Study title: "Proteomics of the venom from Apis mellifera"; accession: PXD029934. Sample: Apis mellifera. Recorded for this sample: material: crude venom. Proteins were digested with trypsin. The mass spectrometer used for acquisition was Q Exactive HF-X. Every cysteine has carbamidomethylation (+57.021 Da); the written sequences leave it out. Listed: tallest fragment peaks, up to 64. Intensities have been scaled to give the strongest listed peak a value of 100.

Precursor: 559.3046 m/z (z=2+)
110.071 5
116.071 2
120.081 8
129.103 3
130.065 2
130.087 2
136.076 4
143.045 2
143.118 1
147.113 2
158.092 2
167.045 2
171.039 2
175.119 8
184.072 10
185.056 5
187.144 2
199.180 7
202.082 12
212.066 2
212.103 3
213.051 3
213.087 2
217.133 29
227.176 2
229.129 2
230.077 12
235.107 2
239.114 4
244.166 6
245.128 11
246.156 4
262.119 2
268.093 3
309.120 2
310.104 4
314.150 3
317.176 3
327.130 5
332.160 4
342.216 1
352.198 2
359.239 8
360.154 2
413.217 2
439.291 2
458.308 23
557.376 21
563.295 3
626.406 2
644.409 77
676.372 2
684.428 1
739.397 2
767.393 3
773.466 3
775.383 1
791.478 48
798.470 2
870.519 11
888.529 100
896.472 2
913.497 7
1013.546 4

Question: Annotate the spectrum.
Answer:
* 888.529 = y8
* 644.409 = y6
* 791.478 = y7
* 217.133 = int PF-CO
* 458.308 = y4
* 557.376 = y5
* 202.082 = a2
* 230.077 = b2
* 245.128 = int PF
* 870.519 = y8-H2O
* 120.081 = imm. F
* 359.239 = y3
* 175.119 = y1
* 327.130 = b3
* 332.160 = int PFS
* 246.156 = y2
* 310.104 = b3-NH3
* 314.150 = int PFS-H2O
* 773.466 = y7-H2O
* 213.051 = b2-NH3
* 309.120 = b3-H2O
* 235.107 = int FS
* 360.154 = int DPF
* 158.092 = y1-NH3
* 213.087 = int DP
* 229.129 = y2-NH3
* 212.066 = b2-H2O
* 342.216 = y3-NH3

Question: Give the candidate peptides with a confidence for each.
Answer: NDPFSVVLAR (confident, 99%)